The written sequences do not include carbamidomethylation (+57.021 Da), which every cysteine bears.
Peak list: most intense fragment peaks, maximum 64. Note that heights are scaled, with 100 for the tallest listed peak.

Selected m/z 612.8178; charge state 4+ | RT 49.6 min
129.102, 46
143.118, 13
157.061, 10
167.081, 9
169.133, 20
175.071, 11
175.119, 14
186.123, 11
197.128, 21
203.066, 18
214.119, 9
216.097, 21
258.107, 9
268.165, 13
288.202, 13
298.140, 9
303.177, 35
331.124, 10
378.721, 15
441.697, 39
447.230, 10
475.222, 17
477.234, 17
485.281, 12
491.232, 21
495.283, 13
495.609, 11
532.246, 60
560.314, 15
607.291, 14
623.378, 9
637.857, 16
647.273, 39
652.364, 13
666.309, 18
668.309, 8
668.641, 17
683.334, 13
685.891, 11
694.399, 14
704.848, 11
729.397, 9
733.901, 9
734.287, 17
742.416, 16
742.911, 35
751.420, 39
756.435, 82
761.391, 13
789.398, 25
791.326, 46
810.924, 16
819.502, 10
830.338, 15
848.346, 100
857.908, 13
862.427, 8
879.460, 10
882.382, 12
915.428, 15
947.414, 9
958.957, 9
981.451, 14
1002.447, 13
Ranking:
  QEKPAEPVKPVALNVGGSDGGDGAR (very high)
Mods: none | Molecular formula: C103H170N32O37 | Calculated mass: 2447.2405 Da | Mass error: +0.7 ppm | Explained intensity: 51% | Backbone bonds with an ion: 13 of 24 | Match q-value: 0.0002 | Source protein: Uncharacterized protein (AXG93_4831s1400, A0A176W8N4) | Organism: Marchantia polymorpha | Observed mass: 2447.242 Da
Peak assignments:
129.102, 46 n/a
143.118, 13 n/a
157.061, 10 n/a
167.081, 9 n/a
169.133, 20 internal PV-28
175.071, 11 internal SD-28
175.119, 14 y1
186.123, 11 internal NV-28
197.128, 21 internal PV
203.066, 18 internal SD
214.119, 9 internal NV
216.097, 21 n/a
258.107, 9 b2
268.165, 13 internal PVA
288.202, 13 n/a
298.140, 9 internal PAE
303.177, 35 y3
331.124, 10 n/a
378.721, 15 n/a
441.697, 39 n/a
447.230, 10 n/a
475.222, 17 y5
477.234, 17 n/a
485.281, 12 n/a
491.232, 21 n/a
495.283, 13 n/a
495.609, 11 n/a
532.246, 60 y6
560.314, 15 n/a
607.291, 14 n/a
623.378, 9 n/a
637.857, 16 b12^2
647.273, 39 y7
652.364, 13 n/a
666.309, 18 b6-17
668.309, 8 n/a
668.641, 17 n/a
683.334, 13 b6
685.891, 11 b13-17^2
694.399, 14 b13^2
704.848, 11 n/a
729.397, 9 n/a
733.901, 9 n/a
734.287, 17 n/a
742.416, 16 b14-18^2
742.911, 35 b14-17^2
751.420, 39 b14^2
756.435, 82 n/a
761.391, 13 n/a
789.398, 25 n/a
791.326, 46 y9
810.924, 16 n/a
819.502, 10 n/a
830.338, 15 y10-18
848.346, 100 y10
857.908, 13 n/a
862.427, 8 b8-17
879.460, 10 b8
882.382, 12 n/a
915.428, 15 n/a
947.414, 9 y11
958.957, 9 n/a
981.451, 14 n/a
1002.447, 13 n/a

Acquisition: Derived from Marchantia polymorpha. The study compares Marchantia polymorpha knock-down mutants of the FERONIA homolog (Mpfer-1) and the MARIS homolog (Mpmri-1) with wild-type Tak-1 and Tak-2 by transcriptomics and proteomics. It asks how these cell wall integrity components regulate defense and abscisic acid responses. Digestion was done with trypsin. The instrument in this experiment was Q Exactive Plus; ions were fragmented by HCD.